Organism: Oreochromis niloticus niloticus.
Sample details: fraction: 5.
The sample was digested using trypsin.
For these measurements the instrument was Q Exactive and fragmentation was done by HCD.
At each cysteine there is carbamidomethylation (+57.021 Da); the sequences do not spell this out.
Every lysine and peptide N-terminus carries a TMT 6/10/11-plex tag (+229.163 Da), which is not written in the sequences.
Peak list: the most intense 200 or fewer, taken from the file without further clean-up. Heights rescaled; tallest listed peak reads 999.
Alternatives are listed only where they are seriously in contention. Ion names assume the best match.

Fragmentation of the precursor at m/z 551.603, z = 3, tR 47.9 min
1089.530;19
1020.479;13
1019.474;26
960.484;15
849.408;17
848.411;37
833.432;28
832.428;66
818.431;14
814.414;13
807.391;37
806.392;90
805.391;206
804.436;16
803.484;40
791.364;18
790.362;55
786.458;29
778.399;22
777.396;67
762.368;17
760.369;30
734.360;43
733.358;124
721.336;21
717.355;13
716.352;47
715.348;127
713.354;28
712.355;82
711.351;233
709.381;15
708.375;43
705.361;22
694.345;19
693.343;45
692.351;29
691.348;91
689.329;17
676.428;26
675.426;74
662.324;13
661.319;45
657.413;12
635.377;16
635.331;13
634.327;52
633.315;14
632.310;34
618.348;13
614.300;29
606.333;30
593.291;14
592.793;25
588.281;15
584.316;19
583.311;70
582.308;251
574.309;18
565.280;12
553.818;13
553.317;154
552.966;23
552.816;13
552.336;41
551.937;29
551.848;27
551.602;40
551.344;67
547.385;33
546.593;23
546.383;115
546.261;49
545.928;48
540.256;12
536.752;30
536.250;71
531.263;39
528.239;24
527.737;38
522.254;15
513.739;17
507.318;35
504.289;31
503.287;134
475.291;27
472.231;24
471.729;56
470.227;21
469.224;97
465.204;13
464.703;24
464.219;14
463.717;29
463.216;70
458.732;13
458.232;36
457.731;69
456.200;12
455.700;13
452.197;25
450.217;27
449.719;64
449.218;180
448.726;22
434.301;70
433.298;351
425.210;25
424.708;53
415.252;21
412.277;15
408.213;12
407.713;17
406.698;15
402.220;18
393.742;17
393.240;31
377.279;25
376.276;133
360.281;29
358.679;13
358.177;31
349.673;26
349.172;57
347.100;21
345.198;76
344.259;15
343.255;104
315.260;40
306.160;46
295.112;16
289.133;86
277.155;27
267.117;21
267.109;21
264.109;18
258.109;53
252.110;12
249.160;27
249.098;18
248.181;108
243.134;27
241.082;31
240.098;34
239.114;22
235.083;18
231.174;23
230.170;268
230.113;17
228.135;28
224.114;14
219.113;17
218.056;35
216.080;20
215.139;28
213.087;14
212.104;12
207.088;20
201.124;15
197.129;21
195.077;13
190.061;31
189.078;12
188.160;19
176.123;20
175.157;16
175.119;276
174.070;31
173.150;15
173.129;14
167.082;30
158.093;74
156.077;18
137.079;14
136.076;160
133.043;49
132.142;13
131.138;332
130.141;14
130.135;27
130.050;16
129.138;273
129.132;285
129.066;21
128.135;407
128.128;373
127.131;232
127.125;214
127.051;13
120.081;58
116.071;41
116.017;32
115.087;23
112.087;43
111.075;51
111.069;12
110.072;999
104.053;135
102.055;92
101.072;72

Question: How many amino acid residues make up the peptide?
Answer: Peptide length = 11 residues.

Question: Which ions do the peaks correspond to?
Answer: 175.119 y1, 306.160 y2, 469.224 y3, 582.308 y4, 711.351 y5, 848.411 y6, 424.708 y6++, 1019.474 y8, 343.255 b1, 503.287 b2, 634.327 b3, 691.348 b4, 805.391 b5, 471.729 b6++, 536.250 b7++, 592.793 b8++, 158.093 y1-NH3, 289.133 y2-NH3, 452.197 y3-NH3, 565.280 y4-NH3, 693.343 y5-H2O, 463.216 b6-NH3++, 527.737 b7-NH3++, 315.260 a1, 475.291 a2, 606.333 a3, 777.396 a5, 545.928 precursor-NH3+++, 551.602 precursor+++, 215.139 EL-CO internal, 224.114 NH-CO internal, 239.114 HE-CO internal, 243.134 EL internal, 249.098 HE-H2O internal, 249.160 LY-CO internal, 252.110 NH internal, 267.109 HE internal, 267.117 YM-CO internal, 277.155 LY internal, 295.112 YM internal, 102.055 Imm-E, 104.053 Imm-M, 110.072 Imm-H, 112.087 Imm-R-NH3, 133.043 Imm-C(cam), 136.076 Imm-Y, 230.170 cleaved tag, 127.125 reporter, 127.131 reporter, 128.128 reporter, 128.135 reporter, 129.132 reporter, 129.138 reporter, 130.135 reporter, 130.141 reporter, 131.138 reporter, 111.075 Imm-H isotope, 132.142 reporter isotope, 137.079 Imm-Y isotope, 176.123 y1 isotope, 231.174 cleaved tag isotope, 344.259 b1 isotope, 425.210 y6++ isotope, 463.717 b6-NH3++ isotope, 464.219 b6-NH3++ 2nd isotope, 470.227 y3 isotope, 472.231 b6++ isotope, 504.289 b2 isotope, 528.239 b7-NH3++ isotope, 536.752 b7++ isotope, 546.261 precursor-NH3+++ isotope, 546.593 precursor-NH3+++ 2nd isotope, 551.937 precursor+++ isotope, 583.311 y4 isotope, 584.316 y4 2nd isotope, 593.291 b8++ isotope, 635.331 b3 isotope, 692.351 b4 isotope, 694.345 y5-H2O isotope, 712.355 y5 isotope, 713.354 y5 2nd isotope, 778.399 a5 isotope, 806.392 b5 isotope, 807.391 b5 2nd isotope, 849.408 y6 isotope, 1020.479 y8 isotope

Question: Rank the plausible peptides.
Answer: LCMGNHELYMR
Certainty: near certain, 99%
Could also be: none found